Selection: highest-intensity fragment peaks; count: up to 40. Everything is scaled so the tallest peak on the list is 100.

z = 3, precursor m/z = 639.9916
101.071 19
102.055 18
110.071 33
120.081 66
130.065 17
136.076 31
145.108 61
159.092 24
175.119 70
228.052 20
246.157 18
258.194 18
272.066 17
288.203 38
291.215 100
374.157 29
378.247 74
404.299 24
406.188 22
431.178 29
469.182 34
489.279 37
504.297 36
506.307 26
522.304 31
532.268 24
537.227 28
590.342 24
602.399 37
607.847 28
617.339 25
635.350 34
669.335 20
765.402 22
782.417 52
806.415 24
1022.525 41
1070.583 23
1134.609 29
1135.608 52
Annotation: {"y1": 291.215, "y2": 378.247, "y3": 506.307, "y4": 635.350, "y5": 782.417, "b1": 258.194, "b3": 522.304, "b5": 765.402, "y3-NH3": 489.279, "y4-H2O": 617.339, "b3-H2O": 504.297, "Q immonium": 101.071, "E immonium": 102.055, "F immonium": 120.081, "Y immonium": 136.076, "W immonium": 159.092, "whole tag": 145.108}
ID: (+144.10)-IYTWGNQEFEQSK(+144.10)
Estimated probability: 0.99
Modifications: an iTRAQ 4-plex tag on the N-terminus and an iTRAQ 4-plex tag on K13
Calculated monoisotopic mass: 1916.9512 Da
Error: +0.9 ppm
Bond coverage: 8 of 12
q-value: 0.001
Taxon: Mus musculus
Precursor neutral mass: 1916.953 Da
Order not shown by the fragments: Y2-T3, W4-G5, N6-E8

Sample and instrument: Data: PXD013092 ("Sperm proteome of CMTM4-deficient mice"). The sample comes from Mus musculus. Experimental condition: material: sperm; itraq mix: Cmtm4 knockout and wild type. Proteolysis was carried out with trypsin. The data come from Q Exactive.